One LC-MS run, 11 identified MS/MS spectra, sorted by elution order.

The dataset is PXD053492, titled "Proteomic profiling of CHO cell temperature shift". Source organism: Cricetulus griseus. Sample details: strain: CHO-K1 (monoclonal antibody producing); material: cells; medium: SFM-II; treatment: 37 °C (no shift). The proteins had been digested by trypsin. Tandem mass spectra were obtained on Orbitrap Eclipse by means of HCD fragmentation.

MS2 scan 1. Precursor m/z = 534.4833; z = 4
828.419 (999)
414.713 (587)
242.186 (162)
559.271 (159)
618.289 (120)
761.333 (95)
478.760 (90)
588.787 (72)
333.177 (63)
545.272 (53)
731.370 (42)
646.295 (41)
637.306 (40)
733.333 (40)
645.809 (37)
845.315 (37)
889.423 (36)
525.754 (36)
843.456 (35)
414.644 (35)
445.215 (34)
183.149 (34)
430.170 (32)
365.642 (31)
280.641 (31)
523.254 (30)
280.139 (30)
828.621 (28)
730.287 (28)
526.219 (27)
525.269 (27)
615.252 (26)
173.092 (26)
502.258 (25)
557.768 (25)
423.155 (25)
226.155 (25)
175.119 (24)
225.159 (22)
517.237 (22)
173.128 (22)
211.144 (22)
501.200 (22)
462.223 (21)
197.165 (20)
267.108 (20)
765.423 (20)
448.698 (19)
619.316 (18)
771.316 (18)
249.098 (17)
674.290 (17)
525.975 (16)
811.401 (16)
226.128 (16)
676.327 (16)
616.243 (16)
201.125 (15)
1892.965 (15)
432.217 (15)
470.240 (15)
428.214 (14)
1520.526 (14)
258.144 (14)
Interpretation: YEHANDDNSSLKSDPEGEK
Match confidence: 99%
Cleavages seen: 13 of 18; Neutral mass: 2133.904 Da; Order taken from the database: Y1-H3, S10-L11, G17-K19
Ions assigned: y2-H2O (258.144), y5++ (280.139), y3 (333.177), b6++ (365.642), b7-NH3++ (414.644), b7++ (423.155), int(KSDP) (428.214), b3 (430.170), y8++ (445.215), y4 (462.223), b4 (501.200), b14+++ (526.219), y10++ (545.272), y5 (559.271), y11++ (588.787), b5 (615.252), y12-NH3++ (637.306), y12++ (645.809), y6 (674.290), b6 (730.287), y7 (761.333), b7 (845.315), y8 (889.423)

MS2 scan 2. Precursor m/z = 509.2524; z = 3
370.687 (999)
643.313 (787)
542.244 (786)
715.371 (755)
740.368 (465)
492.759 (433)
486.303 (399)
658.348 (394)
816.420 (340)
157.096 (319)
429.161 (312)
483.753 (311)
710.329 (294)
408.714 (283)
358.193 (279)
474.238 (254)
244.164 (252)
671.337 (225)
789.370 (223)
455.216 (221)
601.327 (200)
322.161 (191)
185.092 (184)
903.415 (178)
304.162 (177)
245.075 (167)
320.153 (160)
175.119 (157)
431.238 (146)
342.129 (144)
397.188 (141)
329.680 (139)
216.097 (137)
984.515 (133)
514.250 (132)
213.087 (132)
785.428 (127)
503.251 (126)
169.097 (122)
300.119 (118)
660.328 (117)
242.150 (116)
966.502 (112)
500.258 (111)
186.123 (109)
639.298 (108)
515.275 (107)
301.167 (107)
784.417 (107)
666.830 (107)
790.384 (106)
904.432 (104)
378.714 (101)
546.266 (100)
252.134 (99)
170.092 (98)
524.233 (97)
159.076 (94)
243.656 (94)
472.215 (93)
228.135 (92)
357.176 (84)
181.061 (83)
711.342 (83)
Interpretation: SPDELPATGGDGGKPK
Match confidence: 99%
Cleavages seen: 11 of 15; Neutral mass: 1524.735 Da; Order taken from the database: S1-P2, G12-K14, P15-K16
Ions assigned: a2 (157.096), int(TG) (159.076), int(PA) (169.097), b2 (185.092), int(GK) (186.123), int(PD) (213.087), int(TGG) (216.097), y5++ (243.656), y2 (244.164), int(DE) (245.075), b3 (300.119), y6++ (301.167), y7++ (329.680), int(PDE) (342.129), y8++ (358.193), y9++ (408.714), b4 (429.161), int(PDEL) (455.216), y11-H2O++ (483.753), y5 (486.303), y11++ (492.759), precursor-H2O+++ (503.251), a5 (514.250), b5-H2O (524.233), b5 (542.244), y6 (601.327), b6 (639.298), y7 (658.348), y14++ (671.337), b7 (710.329), y15-NH3++ (711.342), y8 (715.371), y9 (816.420), y11-H2O (966.502), y11 (984.515)

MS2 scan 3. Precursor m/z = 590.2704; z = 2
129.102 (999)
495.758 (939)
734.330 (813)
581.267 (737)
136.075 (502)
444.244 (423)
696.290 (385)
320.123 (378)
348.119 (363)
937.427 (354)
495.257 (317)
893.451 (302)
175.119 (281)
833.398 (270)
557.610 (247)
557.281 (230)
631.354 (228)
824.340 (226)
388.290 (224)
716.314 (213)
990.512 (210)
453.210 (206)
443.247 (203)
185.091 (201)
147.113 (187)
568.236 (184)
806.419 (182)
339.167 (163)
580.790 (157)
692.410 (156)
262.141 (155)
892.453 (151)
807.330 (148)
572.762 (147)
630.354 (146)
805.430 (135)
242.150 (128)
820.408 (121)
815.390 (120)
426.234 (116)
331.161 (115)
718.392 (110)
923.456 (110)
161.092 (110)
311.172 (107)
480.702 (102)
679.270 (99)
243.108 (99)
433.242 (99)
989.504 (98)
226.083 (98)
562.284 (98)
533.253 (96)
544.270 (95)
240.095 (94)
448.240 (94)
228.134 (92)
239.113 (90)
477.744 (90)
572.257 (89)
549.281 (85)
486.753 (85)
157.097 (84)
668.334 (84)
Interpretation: QNLQQDYDR
Match confidence: 99%
Cleavages seen: 6 of 8; Neutral mass: 1178.526 Da; Order taken from the database: Q1-N2, Y7-D8
Ions assigned: imm(Y) (136.075), y1 (175.119), b2-NH3 (226.083), b2 (243.108), b3-NH3 (339.167), y3 (453.210), y4 (568.236), precursor-H2O++ (581.267), y5-NH3 (679.270), y5 (696.290), y6-NH3 (807.330), y6 (824.340), y7 (937.427)

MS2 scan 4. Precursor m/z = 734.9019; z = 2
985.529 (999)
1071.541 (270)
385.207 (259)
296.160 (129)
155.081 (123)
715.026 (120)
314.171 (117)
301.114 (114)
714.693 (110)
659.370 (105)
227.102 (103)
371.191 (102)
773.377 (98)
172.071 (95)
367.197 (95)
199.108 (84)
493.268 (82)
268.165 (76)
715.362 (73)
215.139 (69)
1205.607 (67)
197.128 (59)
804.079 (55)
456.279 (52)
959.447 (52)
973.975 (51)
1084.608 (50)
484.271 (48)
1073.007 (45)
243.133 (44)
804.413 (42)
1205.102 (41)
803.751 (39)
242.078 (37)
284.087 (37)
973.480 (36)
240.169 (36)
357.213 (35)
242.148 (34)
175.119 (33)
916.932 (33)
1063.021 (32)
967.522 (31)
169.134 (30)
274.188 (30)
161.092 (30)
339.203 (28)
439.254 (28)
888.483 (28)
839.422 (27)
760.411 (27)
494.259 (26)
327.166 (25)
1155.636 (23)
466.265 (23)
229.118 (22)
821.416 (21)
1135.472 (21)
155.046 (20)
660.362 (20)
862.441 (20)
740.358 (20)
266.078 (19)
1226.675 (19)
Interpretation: EIAAVPGATPAASSVK
Match confidence: 90%
Cleavages seen: 7 of 15; Neutral mass: 1467.789 Da; Order taken from the database: E1-I2, G7-A8, P10-K16
Ions assigned: int(PG) (155.081), int(VP-CO) (169.134), int(VP) (197.128), int(TP) (199.108), a2 (215.139), int(AAV) (242.148), b2 (243.133), int(AVP) (268.165), b3-H2O (296.160), b3 (314.171), int(PGAT) (327.166), int(AAVP) (339.203), a4 (357.213), b4-H2O (367.197), b4 (385.207), a5 (456.279), b5-H2O (466.265), b5 (484.271), y11++ (493.268), y7 (659.370), y8 (760.411), y10 (888.483), y11-H2O (967.522), y11 (985.529), y12 (1084.608), y13 (1155.636), b14-H2O (1205.607), y14 (1226.675)

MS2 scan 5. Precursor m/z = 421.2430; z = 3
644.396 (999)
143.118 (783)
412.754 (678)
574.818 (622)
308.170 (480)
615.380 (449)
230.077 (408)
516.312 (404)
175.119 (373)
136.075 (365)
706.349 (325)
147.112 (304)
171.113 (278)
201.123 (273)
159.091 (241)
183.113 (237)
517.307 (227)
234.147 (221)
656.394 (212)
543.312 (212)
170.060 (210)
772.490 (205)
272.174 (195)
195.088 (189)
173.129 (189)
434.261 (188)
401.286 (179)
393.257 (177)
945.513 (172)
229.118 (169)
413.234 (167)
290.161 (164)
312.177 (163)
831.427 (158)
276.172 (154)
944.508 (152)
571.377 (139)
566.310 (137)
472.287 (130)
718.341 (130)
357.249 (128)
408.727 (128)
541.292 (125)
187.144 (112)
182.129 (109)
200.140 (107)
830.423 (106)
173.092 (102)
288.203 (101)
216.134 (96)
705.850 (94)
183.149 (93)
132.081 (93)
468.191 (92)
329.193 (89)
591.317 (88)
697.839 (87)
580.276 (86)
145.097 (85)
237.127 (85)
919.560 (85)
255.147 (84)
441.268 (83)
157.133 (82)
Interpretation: IDNFKPLSLSK
Match confidence: 99%
Cleavages seen: 8 of 10; From protein: Transmembrane protein 43 (Tmem43, G3GS14); Species: Cricetulus griseus; Neutral mass: 1260.707 Da; Order taken from the database: P6-L7, S8-L9
Ions assigned: y1 (147.112), a2 (201.123), y2-H2O (216.134), b2 (229.118), y2 (234.147), y4 (434.261), y9++ (517.307), y10-NH3++ (566.310), y10++ (574.818), y6 (644.396), y7 (772.490), y8 (919.560)

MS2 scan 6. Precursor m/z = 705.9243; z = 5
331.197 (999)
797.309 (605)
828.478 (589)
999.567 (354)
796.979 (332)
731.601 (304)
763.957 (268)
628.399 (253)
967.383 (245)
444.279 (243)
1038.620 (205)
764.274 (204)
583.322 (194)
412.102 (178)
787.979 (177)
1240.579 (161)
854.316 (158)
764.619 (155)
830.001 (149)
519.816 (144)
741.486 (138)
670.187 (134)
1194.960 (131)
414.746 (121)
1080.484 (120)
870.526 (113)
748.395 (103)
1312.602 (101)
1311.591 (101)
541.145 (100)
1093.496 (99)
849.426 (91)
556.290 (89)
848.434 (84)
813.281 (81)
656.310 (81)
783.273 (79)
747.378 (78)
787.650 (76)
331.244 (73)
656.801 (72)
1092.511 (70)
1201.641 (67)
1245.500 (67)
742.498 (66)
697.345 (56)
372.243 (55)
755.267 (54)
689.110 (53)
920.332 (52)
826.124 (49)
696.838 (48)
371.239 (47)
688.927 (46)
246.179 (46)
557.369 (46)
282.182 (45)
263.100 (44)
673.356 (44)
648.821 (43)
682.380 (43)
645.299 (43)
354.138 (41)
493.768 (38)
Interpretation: SHETDGGSAHGDEDDDGPHFEPVVPLPDKIEVK
Match confidence: 90%
Cleavages seen: 8 of 32; Neutral mass: 3524.585 Da; Order taken from the database: S1-E3, T4-D16, G17-E21, P25-L26, P27-E31, V32-K33
Ions assigned: y2 (246.179), b3 (354.138), y7++ (414.746), y9++ (519.816), int(PDKIEV) (682.380), b21+++ (731.601), b22+++ (763.957), b23+++ (796.979), b23+++ M+1 (797.309), b16++ (813.281), y7 (828.478), b24+++ (830.001), y9 (1038.620), b23++ (1194.960)

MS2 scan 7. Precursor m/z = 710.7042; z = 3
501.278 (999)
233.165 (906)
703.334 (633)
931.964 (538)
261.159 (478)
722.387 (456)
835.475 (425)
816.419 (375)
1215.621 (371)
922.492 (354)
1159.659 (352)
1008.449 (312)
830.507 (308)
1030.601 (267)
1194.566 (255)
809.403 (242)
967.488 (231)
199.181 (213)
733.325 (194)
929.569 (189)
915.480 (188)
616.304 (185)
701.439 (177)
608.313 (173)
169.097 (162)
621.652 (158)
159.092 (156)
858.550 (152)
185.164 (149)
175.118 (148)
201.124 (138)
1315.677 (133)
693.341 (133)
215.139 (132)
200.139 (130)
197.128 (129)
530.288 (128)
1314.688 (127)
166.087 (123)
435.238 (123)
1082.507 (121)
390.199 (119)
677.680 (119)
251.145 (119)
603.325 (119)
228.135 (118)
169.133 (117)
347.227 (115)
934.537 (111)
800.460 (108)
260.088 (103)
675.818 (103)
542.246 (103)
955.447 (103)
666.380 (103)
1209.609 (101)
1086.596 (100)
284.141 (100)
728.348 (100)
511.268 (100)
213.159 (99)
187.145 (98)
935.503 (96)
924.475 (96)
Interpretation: VPAPSIEDIC(cam)NVLSTVC(cam)KK
Match confidence: 98%
Cleavages seen: 10 of 18; Neutral mass: 2129.091 Da; Order taken from the database: P4-D8, S14-V16, C17-K19
Ions assigned: a2 (169.133), b2 (197.128), y3 (435.238), int(PSIED) (542.246), y16+++ (621.652), y18+++ (677.680), y6 (722.387), b8 (809.403), y7 (835.475), b9 (922.492), y16++ (931.964), y8 (934.537), y17++ (967.488), b10 (1082.507)
Another precursor seems to contribute: LFNLVHQAYEVLSDPQTR, 3+, precursor 710.70. Ions: y1 (175.118), b2 (261.159), y4 (501.278), y5 (616.304), y6 (703.334), y7 (816.419), b10 (1215.621), b11 (1314.688)

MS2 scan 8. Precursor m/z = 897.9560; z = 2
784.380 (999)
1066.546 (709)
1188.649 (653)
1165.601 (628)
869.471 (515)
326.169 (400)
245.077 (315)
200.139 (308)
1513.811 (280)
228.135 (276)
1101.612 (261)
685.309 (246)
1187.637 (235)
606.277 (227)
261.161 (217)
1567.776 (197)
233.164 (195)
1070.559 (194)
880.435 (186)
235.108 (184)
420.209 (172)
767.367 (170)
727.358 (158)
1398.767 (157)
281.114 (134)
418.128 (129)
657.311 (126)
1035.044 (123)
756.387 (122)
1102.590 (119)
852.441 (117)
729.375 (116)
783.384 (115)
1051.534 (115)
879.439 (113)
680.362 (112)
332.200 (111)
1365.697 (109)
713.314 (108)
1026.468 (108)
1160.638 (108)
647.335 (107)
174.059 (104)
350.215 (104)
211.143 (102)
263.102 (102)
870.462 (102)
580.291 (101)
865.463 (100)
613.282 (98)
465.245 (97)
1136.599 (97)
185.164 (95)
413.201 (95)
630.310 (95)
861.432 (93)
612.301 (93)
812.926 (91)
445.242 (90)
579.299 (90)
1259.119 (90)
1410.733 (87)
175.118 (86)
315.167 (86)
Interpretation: NLSDTVVGLESFIGSEK
Match confidence: 90%
Cleavages seen: 6 of 16; From protein: Elongator complex protein 4 (Elp4, A0A9J7JU71); Species: Cricetulus griseus; Neutral mass: 1793.897 Da; Order taken from the database: N1-L2, D4-V6, G8-S11, F12-I13, G14-K17
Ions assigned: a2 (200.139), b2 (228.135), b3 (315.167), y4 (420.209), b6-H2O (612.301), b6-NH3 (613.282), b6 (630.310), y6 (680.362), b7 (729.375), y10 (1066.546), y11 (1165.601), y15 (1567.776)

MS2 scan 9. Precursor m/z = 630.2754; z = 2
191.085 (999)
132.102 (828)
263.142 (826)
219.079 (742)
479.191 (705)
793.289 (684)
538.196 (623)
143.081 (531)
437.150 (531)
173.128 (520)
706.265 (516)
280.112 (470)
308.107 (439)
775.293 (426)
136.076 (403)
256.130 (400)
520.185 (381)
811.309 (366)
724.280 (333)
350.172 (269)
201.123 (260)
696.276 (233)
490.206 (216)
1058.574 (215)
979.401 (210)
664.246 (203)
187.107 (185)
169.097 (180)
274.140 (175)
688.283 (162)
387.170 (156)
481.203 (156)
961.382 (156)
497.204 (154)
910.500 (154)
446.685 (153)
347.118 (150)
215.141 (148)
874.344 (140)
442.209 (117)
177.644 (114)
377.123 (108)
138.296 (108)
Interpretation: C(cam)FETWSVSMI
Match confidence: 99%
Cleavages seen: 8 of 9; From protein: Cytochrome c oxidase subunit 2 (COX2, Q8WBA9); Species: Cricetulus griseus; Neutral mass: 1258.536 Da; Order taken from the database: C1-F2
Ions assigned: y1 (132.102), int(SV-H2O) (169.097), int(SV) (187.107), int(SM-CO) (191.085), int(SM) (219.079), int(SVS-H2O) (256.130), y2 (263.142), int(SVS) (274.140), a2 (280.112), b2 (308.107), y3 (350.172), b3 (437.150), b4-H2O (520.185), b4 (538.196), b5-H2O (706.265), b5 (724.280), b6 (811.309), b8-H2O (979.401)

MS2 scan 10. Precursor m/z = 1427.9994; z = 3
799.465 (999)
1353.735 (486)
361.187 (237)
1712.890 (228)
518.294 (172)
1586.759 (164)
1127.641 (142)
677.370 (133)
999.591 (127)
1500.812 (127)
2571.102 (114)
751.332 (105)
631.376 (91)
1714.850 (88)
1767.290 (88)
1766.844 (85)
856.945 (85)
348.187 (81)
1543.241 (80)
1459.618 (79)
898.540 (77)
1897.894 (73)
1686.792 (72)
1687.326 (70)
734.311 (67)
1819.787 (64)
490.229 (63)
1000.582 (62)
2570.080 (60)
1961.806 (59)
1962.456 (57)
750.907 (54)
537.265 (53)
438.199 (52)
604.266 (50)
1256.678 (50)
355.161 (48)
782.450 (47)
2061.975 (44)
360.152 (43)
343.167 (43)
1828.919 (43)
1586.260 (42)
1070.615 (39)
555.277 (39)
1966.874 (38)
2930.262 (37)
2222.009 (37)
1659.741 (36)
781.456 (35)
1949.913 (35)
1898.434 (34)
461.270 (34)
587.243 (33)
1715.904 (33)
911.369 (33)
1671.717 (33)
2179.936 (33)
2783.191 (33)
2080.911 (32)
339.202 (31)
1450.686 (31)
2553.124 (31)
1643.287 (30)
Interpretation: NFVENFC(cam)SISGQSLDHLLYDDDPDFPEGATVPALGLSNK
Match confidence: 99%
Cleavages seen: 20 of 38; Neutral mass: 4280.976 Da; Order taken from the database: N1-V3, S8-I9, S10-L18, Y19-D22, P23-D24, P32-A33, S37-K39
Ions assigned: int(PALG) (339.202), y3 (348.187), int(PEGA) (355.161), int(PDF) (360.152), b3 (361.187), y4 (461.270), b4 (490.229), y5 (518.294), int(PEGATV) (555.277), b5-NH3 (587.243), b5 (604.266), y6 (631.376), y14++ (677.370), b6-NH3 (734.311), y15++ (750.907), b6 (751.332), y8-H2O (781.456), y8-NH3 (782.450), y8 (799.465), y17++ (856.945), y9 (898.540), b7 (911.369), y10 (999.591), y11 (1070.615), y12 (1127.641), y13 (1256.678), y14 (1353.735), y15 (1500.812), y30++ (1586.260), y17 (1712.890), b18 (2061.975), b22 (2570.080), b22 M+1 (2571.102)

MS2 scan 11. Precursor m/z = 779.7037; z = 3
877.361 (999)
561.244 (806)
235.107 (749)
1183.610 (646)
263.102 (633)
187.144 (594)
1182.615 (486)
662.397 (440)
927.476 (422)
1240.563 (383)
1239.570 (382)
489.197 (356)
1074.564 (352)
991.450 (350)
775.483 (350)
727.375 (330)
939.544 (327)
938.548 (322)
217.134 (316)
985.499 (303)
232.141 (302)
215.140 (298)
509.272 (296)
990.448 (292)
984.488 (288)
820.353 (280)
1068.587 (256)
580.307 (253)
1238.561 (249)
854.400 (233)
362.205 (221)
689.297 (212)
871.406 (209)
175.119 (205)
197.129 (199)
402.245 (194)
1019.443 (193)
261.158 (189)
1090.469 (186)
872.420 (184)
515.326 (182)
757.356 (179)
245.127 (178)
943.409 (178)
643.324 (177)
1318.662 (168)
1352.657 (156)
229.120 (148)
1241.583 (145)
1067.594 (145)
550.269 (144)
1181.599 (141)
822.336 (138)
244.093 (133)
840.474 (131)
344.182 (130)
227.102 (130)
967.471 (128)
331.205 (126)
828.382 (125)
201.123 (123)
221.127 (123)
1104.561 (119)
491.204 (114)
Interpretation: QDVTSPEFDPFFSLFAFTNK
Match confidence: 99%
Cleavages seen: 10 of 19; From protein: Elongator complex protein 2 (Elp2, A0A8C2LN87); Species: Cricetulus griseus; Neutral mass: 2336.089 Da; Order taken from the database: Q1-D2, V3-D9, P10-F11, N19-K20
Ions assigned: b2 (244.093), y2 (261.158), y3 (362.205), y4 (509.272), y5 (580.307), y6 (727.375), y7 (840.474), y8 (927.476), b9 (1019.443), y9 (1074.564), y11 (1318.662)
Another precursor seems to contribute: DFLDEYIFLAVGR, 2+, precursor 779.40. Ions: y1 (175.119), y2 (232.141), b2 (263.102), y4 (402.245), y6 (662.397), y7 (775.483), y8 (938.548), y9 (1067.594), y10 (1182.615)